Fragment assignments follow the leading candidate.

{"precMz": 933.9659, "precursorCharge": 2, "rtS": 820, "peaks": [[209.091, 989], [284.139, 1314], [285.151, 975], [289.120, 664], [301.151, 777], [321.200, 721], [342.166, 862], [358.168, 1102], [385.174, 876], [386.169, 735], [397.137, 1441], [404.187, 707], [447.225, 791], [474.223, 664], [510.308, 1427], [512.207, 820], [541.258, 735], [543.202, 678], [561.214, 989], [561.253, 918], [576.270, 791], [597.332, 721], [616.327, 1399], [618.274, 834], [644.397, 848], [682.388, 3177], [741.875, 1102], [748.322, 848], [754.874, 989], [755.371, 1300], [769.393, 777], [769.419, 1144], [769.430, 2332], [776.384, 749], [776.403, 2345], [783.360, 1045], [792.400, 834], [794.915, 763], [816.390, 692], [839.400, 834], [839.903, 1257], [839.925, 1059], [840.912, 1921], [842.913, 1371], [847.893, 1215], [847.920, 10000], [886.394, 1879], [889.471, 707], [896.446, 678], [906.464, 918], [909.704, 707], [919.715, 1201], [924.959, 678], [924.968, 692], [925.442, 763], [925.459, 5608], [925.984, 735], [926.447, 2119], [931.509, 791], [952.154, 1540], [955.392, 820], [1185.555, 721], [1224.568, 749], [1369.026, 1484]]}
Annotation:
b17 2+ 847.920
y7 682.388
y17 2+ 840.912
y12-H2O 2+ 616.327
b15 2+ 755.371
b17-NH3 2+ isotope 839.903
y8 769.419
y4 358.168
b6 561.253
y9 906.464
b4-H2O 385.174
b7 618.274
b17-NH3 2+ 839.400
y3 301.151
prec-NH3 2+ 925.442
y16 2+ 776.384
b12 1185.555
b18 2+ 896.446
prec-H2O 2+ 924.959
b5 474.223
Top candidate: SVESASGETLHSPKVGQPG
P(correct): 99%
Monoisotopic mass: 1865.9119 Da | Mass error: +2.9 ppm | Backbone bonds with an ion: 12 of 18 | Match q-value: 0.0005 | From protein: Alpha-2-HS-glycoprotein (Ahsg, P29699) | Position in protein: 309-327 | Precursor neutral mass: 1865.917 Da | Residues whose order the peaks leave open: S1-V2, S4-A5, E8-L10, P13-V15

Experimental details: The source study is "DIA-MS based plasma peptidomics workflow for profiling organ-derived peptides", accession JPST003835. Organism of origin: Mus musculus. Conditions of this sample: material: plasma; extract: endogenous peptide extract. Was there a digestion step? No, the peptides were measured without protease treatment. Data acquired on timsTOF HT.